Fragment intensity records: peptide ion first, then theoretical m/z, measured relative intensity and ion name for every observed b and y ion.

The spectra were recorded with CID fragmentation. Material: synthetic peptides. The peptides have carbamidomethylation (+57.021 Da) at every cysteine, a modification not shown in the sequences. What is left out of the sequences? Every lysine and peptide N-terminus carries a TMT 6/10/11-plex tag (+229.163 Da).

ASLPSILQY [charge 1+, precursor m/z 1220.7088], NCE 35
1039.635=100 b8
920.509=2 y8
911.576=84 b7
833.477=5 y7
798.492=73 b6
720.393=26 y6
685.408=34 b5
598.376=4 b4
501.323=53 b3
388.239=16 b2

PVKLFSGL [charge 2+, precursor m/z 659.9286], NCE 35
1043.702=3 b5
992.634=5 y7
896.633=5 b4
893.566=17 y6
783.549=6 b3
594.381=55 b7++
565.871=77 b6++
536.308=1 y5
522.354=100 b5++
448.820=53 b4++
426.291=9 b2

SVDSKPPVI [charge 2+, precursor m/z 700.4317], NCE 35
1083.661=6 y8
984.593=9 y7
975.588=38 b5
869.566=63 y6
782.534=6 y5
634.884=68 b8++
618.330=6 b4
585.350=6 b7++
536.824=18 b6++
531.298=100 b3
488.297=46 b5++
425.276=45 y4
416.271=7 b2
328.223=4 y3
317.202=9 b1
231.170=2 y2

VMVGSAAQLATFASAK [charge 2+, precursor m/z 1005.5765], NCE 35
1681.914=35 y15
1634.877=7 b15
1563.840=8 b14
1550.874=24 y14
1476.808=21 b13
1451.806=73 y13
1405.771=7 b12
1394.784=21 y12
1307.752=25 y11
1258.703=23 b11
1236.715=52 y10
1165.678=38 y9
1157.655=49 b10
1086.618=55 b9
1037.619=46 y8
973.534=100 b8
924.535=80 y7
853.498=60 y6
845.475=49 b7
841.461=2 y15++
775.941=12 y14++
774.438=47 b6
752.450=38 y5
703.401=35 b5
616.369=24 b4
605.382=41 y4
559.348=40 b3
534.345=36 y3
460.279=47 b2
447.313=15 y2
376.276=30 y1
329.239=27 b1

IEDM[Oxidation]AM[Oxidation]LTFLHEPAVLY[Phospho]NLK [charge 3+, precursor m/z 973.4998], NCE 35
1492.776=2 y10
1426.716=5 b10
1355.717=1 y9
1313.632=2 b9
1272.112=2 b19++
1226.675=34 y8
1215.570=1 b18++
1166.563=4 b8
1158.548=1 b17++
1129.622=2 y7
1065.516=1 b7
1058.585=5 y6
1037.034=2 b16++
959.516=5 y5
952.432=100 b6
930.957=20 b14++
927.492=2 y13++
895.439=1 b13++
876.968=2 y12++
846.432=23 y4
805.396=2 b5
803.434=2 y11++
782.391=10 b11++
746.892=5 y10++
613.841=2 y8++
603.403=1 y3
587.324=5 b3
489.360=1 y2
472.297=1 b2
376.276=2 y1

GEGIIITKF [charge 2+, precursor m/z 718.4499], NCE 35
1149.708=10 y8
1020.665=54 y7
963.644=11 y6
913.556=20 b7
850.560=79 y5
812.508=47 b6
737.476=57 y4
699.424=70 b5
635.910=100 b8++
624.392=65 y3
586.340=73 b4
523.344=27 y2
473.256=33 b3
416.234=35 b2
287.192=9 b1

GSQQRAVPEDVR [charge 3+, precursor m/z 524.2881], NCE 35
956.547=1 b7
786.442=1 b5
785.415=3 y7
714.378=2 y6
698.873=9 b11++
649.339=100 b10++
630.341=1 b4
615.310=10 y5
591.825=11 b9++
502.282=3 b3
478.777=5 b7++
429.243=3 b6++
393.725=6 b5++
389.214=3 y3
308.158=1 y5++
274.187=36 y2
175.119=4 y1

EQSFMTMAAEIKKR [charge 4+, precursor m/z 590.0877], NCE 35
1355.617=1 b10
1084.500=1 b7
1000.065=2 y13++
953.460=11 b6
936.036=11 y12++
913.483=2 b12++
892.520=7 y11++
889.635=1 y3
852.412=18 b5
818.986=37 y10++
753.466=100 y9++
728.411=34 b13+++
721.372=43 b4
702.942=77 y8++
667.046=8 y13+++
637.421=79 y7++
624.360=5 y12+++
601.903=34 y6++
574.303=45 b3
566.384=17 y5++
546.326=23 y10+++
532.377=1 y2
502.646=50 y9+++
501.863=12 y4++
487.271=8 b2
468.964=22 y8+++
445.321=3 y3++
425.283=7 y7+++
401.604=2 y6+++
377.925=1 y5+++
359.213=4 b1
334.911=14 y4+++
175.119=2 y1

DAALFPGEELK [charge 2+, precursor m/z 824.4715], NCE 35
1303.746=9 y10
1272.667=5 b10
1232.709=8 y9
1161.672=14 y8
1159.583=7 b9
1048.588=34 y7
1030.541=8 b8
901.498=100 b7
844.477=1 b6
804.466=7 y5
747.424=71 b5
618.402=9 y3
600.355=56 b4
489.360=11 y2
487.271=31 b3
416.234=12 b2
376.276=9 y1
345.197=12 b1

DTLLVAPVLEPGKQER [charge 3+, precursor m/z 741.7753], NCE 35
1551.906=1 y12
1452.837=5 y11
1381.800=19 y10
1284.747=2 y9
1280.766=20 b10
1185.679=8 y8
1151.724=5 b9
1072.595=14 y7
1038.640=13 b8
1025.103=35 b15++
960.582=1 b14++
943.552=59 y6
940.064=16 y15++
939.571=4 b7
896.553=7 b13++
889.541=11 y14++
846.500=4 y5
842.518=73 b6
832.998=23 y13++
789.478=4 y4
776.456=19 y12++
771.481=51 b5
726.922=53 y11++
691.404=72 y10++
672.413=54 b4
642.877=3 y9++
593.343=11 y8++
559.329=25 b3
536.801=3 y7++
472.280=100 y6++
446.245=7 b2
432.220=2 y3
345.197=6 b1

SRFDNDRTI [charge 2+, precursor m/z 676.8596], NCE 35
964.469=52 b6
880.416=4 y7
849.442=3 b5
735.399=57 b4
733.348=2 y6
620.372=100 b3
618.321=51 y5
611.312=41 b8++
560.788=29 b7++
518.762=1 y8++
504.278=2 y4
482.738=10 b6++
473.303=5 b2
389.251=38 y3
368.203=3 b4++
317.202=1 b1

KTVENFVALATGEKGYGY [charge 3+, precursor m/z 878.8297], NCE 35
1531.925=2 b10
1460.888=4 b9
1457.784=2 y12
1358.715=12 y11
1347.804=6 b8
1287.678=11 y10
1276.767=6 b7
1227.204=2 b17++
1198.693=1 b16++
1177.698=4 b6
1174.594=30 y9
1117.162=13 b15++
1103.557=43 y8
1088.651=25 b14++
1030.630=3 b5
1002.509=44 y7
945.488=13 y6
916.587=2 b4
910.022=21 b13++
859.951=2 y14++
845.501=6 b12++
816.445=46 y5
802.930=2 y13++
787.544=4 b3
766.466=56 b10++
730.948=74 b9++
729.396=1 y12++
679.861=2 y11++
674.405=100 b8++
644.343=3 y10++
638.887=84 b7++
589.353=31 b6++
587.801=1 y9++
587.428=3 b1
552.282=4 y8++
515.818=13 b5++
501.758=2 y7++
459.187=7 y4
402.166=1 y3
394.276=1 b3++

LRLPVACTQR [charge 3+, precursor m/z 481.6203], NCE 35
944.498=3 y8
879.598=1 b6
831.414=16 y7
808.561=2 b5
734.361=9 y6
635.293=100 y5
612.439=9 b3
570.842=14 b8++
564.256=20 y4
550.803=4 y9++
520.318=21 b7++
499.355=2 b2
472.753=18 y8++
440.303=12 b6++
416.211=5 y7++
404.784=4 b5++
404.225=17 y3
367.684=3 y6++
355.250=3 b4++
343.254=4 b1
318.150=1 y5++
306.723=3 b3++
303.178=3 y2
282.632=1 y4++
250.181=26 b2++
175.119=10 y1

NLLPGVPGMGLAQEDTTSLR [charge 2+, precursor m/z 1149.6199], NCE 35
1955.027=3 y19
1841.943=7 y18
1728.859=93 y17
1721.909=6 b15
1631.806=6 y16
1606.882=2 b14
1574.784=3 y15
1477.840=6 b13
1475.716=100 y14
1378.663=3 y13
1349.781=1 b12
1321.642=2 y12
1278.744=2 b11
1190.601=7 y11
1133.580=1 y10
1108.639=3 b9
1020.496=6 y9
949.458=3 y8
921.475=1 y18++
864.933=4 y17++
823.524=41 b6
821.400=2 y7
738.362=5 y14++
724.456=19 b5
692.357=5 y6
667.434=2 b4
577.330=17 y5
570.381=76 b3
457.297=42 b2
344.213=14 b1